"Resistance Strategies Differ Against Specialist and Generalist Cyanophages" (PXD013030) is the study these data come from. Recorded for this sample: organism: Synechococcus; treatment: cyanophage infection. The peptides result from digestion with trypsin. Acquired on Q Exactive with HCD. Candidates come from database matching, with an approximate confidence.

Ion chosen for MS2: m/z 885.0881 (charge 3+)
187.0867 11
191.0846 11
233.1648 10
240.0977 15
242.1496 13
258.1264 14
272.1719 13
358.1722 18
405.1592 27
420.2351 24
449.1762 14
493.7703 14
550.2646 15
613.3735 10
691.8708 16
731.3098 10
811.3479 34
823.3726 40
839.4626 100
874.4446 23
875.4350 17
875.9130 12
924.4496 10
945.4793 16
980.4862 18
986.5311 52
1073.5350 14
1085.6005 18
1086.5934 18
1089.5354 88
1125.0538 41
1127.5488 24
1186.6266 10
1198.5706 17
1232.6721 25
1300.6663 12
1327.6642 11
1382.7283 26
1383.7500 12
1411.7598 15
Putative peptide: AWM(+15.99)APADQPH(+57.02)ENFVFPEEVLPR (very low, 25%); else AWM(+15.99)APADQPHE(+57.02)NFVFPEEVLPR (very low, 5%); else AWM(+15.99)APAD(+57.02)QPHENFVFPEEVLPR (very low, 5%); else something else (moderate, 65%)
Positional isomers that this scan does not fully resolve.
Interpreted peaks (best match): y2 = 272.17 | y5 = 613.37 | y7 = 839.46 | y7++ = 420.24 | y8 = 986.53 | y8++ = 493.77 | y9 = 1085.60 | y10 = 1232.67 | y18++ = 1089.54 | y19++ = 1125.05 | y20++ = 1198.57 | b2 = 258.13 | b3 = 405.16 | y14-NH3++ = 875.44 | b8-CH4SO = 823.37